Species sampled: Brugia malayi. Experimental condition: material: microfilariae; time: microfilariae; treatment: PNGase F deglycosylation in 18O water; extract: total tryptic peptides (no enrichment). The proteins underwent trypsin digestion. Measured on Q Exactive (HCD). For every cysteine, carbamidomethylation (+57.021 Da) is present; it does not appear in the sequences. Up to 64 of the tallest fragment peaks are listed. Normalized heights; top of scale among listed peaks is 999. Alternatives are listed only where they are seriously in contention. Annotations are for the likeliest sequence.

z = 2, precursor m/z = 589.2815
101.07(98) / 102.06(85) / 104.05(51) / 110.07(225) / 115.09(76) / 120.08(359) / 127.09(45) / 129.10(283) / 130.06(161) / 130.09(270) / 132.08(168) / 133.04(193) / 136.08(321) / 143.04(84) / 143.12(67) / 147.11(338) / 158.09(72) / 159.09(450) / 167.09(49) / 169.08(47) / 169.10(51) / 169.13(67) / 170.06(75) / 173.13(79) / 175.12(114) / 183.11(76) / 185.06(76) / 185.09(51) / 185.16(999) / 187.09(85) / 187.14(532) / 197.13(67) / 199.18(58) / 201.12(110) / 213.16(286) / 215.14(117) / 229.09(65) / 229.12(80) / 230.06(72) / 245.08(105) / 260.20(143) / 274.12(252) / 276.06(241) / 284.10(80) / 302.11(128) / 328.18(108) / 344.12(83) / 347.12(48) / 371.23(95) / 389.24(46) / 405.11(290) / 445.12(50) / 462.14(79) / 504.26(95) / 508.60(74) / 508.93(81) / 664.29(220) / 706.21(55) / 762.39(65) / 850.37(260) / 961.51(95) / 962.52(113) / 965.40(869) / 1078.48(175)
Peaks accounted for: 102.06 = imm E, 129.10 = y1-H2O, 130.09 = y1-NH3, 133.04 = imm C(cam), 147.11 = y1, 159.09 = imm W, 185.16 = a2, 201.12 = int LD-CO, 213.16 = b2, 229.12 = int LD, 245.08 = int DE, 260.20 = y2, 274.12 = int DW-CO, 276.06 = int CD, 302.11 = int DW, 328.18 = b3, 347.12 = int WC, 371.23 = y3-H2O, 389.24 = y3, 405.11 = int CDE, 462.14 = int DWC, 504.26 = y4, 664.29 = y5, 850.37 = y6, 965.40 = y7, 1078.48 = y8
Interpretation: VLDWCDEIK - 0.99
Modifications: only the fixed ones; Chemical formula: C52H80N12O17S; Peptide ends: one end was not made by the enzyme; Order taken from the database: none